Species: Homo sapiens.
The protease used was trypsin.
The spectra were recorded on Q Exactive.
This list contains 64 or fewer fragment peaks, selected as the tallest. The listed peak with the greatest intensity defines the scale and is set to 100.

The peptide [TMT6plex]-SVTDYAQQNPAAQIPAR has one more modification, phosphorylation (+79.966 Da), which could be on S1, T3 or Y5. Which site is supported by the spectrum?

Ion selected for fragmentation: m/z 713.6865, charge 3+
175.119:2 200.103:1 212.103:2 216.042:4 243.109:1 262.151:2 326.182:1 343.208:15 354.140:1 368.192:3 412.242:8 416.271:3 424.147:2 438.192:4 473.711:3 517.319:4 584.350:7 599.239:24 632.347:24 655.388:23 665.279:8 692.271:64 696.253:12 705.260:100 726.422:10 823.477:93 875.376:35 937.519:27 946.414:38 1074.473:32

The peptide is [TMT6plex]-SVTDY[Phospho]AQQNPAAQIPAR, with the modification on Y5. Y5 accounts for b3 at 517.319 and b4 at 632.347, which T3 cannot do. b2 at 416.271, b3 at 517.319 and b4 at 632.347 will fit Y5 but will not fit S1.

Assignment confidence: 0.99
Assignments:
- y1, 175.119
- int AQ, 200.103
- int NP, 212.103
- imm(Y(ph)), 216.042
- int QN, 243.109
- y3-NH3, 326.182
- y3, 343.208
- int PAAQ, 368.192
- y8(2+), 412.242
- b2, 416.271
- b3, 517.319
- y5, 584.350
- b4, 632.347
- y6, 655.388
- y7, 726.422
- y8, 823.477
- b5, 875.376
- y9, 937.519
- b6, 946.414
- b7, 1074.473